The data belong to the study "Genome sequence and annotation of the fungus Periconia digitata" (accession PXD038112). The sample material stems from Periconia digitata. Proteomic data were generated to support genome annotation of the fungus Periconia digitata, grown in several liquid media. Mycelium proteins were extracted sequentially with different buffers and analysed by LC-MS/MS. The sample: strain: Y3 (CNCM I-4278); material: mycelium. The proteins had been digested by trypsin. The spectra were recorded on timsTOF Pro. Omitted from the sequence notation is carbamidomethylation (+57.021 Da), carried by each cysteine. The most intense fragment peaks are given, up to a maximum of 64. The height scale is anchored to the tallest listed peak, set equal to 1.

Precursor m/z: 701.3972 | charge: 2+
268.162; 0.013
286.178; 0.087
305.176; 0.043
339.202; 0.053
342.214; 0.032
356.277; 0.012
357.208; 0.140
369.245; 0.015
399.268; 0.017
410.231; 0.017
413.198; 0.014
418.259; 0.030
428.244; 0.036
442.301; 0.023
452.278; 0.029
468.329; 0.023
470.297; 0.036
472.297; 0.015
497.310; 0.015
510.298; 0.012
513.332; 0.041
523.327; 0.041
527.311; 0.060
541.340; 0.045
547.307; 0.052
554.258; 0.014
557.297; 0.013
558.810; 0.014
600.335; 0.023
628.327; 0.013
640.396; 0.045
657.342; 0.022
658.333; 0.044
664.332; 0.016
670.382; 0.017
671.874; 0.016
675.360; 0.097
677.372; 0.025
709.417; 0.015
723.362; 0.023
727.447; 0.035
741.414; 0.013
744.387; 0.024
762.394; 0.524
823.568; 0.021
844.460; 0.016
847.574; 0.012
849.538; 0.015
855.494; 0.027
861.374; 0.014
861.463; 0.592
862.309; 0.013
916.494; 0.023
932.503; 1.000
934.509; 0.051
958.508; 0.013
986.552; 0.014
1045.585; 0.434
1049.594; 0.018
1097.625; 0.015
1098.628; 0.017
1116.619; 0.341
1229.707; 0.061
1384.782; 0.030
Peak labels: y9+ 932.503, y8+ 861.463, y7+ 762.394, y10+ 1045.585, y11+ 1116.619, b4+ 357.208, y6+ 675.360, b3+ 286.178, y12+ 1229.707, b4-H2O+ 339.202, y5+ 547.307, b7+ 640.396, b6+ 541.340, y6-NH3+ 658.333, y3+ 305.176, b6-H2O+ 523.327, b5+ 470.297, b8+ 727.447, y4+ 418.259, b5-H2O+ 452.278, b9+ 855.494, y7-H2O+ 744.387, a5+ 442.301, y11-H2O+ 1098.628, b8-H2O+ 709.417, b11+ 1097.625, y11++ 558.810, b3-H2O+ 268.162
First choice: TALALAVSQELGTK (confidence 0.99)
Elemental formula: C61H108N16O21 | Backbone bonds with an ion: 10 of 13